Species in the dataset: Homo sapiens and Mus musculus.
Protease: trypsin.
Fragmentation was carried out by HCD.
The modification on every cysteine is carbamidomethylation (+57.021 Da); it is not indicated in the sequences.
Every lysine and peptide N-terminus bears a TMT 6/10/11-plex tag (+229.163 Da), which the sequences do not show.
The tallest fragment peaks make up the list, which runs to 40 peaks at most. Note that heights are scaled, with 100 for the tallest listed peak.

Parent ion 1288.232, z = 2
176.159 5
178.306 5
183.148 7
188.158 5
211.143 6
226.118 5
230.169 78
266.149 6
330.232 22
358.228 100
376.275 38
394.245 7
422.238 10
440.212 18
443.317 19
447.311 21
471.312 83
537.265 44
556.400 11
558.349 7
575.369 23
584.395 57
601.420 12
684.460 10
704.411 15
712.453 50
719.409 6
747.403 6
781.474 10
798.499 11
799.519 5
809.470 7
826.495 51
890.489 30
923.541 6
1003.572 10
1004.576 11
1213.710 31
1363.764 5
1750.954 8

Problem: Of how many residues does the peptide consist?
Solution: Number of residues: 19.

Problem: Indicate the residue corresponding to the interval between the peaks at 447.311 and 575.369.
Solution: Gap 128.058: glutamine (Q), residue mass 128.059.

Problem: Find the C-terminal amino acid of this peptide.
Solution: K (lysine).

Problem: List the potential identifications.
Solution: QLLQNPPAGVDPIIWEQAK
Chance of being right: 99%

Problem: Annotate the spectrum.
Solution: y1 +K = 376.28, y2 +A = 447.31, y3 +Q = 575.37, y4 +E = 704.41, y5 +W = 890.49, y6 +I = 1003.57, y8 +PI = 1213.71, b1 +Q = 358.23, b2 +L = 471.31, b3 +L = 584.40, b4 +Q = 712.45, b5 +N = 826.50, b6 +P = 923.54, b5-NH3 = 809.47, a1 = 330.23, a2 = 443.32, a3 = 556.40, a4 = 684.46, a5 = 798.50, internal PI-CO = 183.15, internal PI = 211.14, internal PAG = 226.12, internal PPA = 266.15, internal PPAGV = 422.24, internal PAGVD = 440.21, internal PPAGVD = 537.27, whole tag = 230.17, y6 iso1 = 1004.58

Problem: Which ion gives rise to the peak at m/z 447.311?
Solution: You are looking at y2 at m/z 447.311, which corresponds to the last 2 residues (AK), charge 1+.

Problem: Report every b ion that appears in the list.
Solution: b1, b2, b3, b4, b5 and b6.